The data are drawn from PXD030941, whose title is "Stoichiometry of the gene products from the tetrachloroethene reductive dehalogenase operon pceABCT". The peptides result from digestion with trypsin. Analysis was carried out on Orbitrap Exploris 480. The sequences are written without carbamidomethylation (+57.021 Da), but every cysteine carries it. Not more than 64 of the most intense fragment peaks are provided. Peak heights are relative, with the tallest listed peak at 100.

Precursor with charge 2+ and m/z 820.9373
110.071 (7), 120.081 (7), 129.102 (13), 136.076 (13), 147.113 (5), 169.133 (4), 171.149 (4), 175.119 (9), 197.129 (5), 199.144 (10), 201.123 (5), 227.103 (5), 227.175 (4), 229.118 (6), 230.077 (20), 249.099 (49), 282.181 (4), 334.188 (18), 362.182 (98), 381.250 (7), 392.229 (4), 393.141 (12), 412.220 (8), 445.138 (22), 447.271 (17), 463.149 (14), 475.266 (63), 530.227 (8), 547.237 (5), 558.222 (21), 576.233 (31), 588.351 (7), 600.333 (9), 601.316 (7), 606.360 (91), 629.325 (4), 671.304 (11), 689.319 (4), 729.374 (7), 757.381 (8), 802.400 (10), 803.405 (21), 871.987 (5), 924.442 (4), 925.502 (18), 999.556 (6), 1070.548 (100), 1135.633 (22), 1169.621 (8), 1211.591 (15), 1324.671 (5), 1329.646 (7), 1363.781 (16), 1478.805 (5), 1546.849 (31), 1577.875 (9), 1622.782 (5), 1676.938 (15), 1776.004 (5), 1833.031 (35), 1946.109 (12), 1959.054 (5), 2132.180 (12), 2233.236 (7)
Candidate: VVICVPSGVTPVEER (90%)
Modifications: only the fixed ones; Formula: C71H121N19O23S; Mass error: -0.2 ppm; Precursor neutral mass: 1639.860 Da
Fragment ions:
- 171.149: a2
- 175.119: y1
- 199.144: b2
- 629.325: y5
- 1070.548: y10
- 1169.621: y11
- 1329.646: y12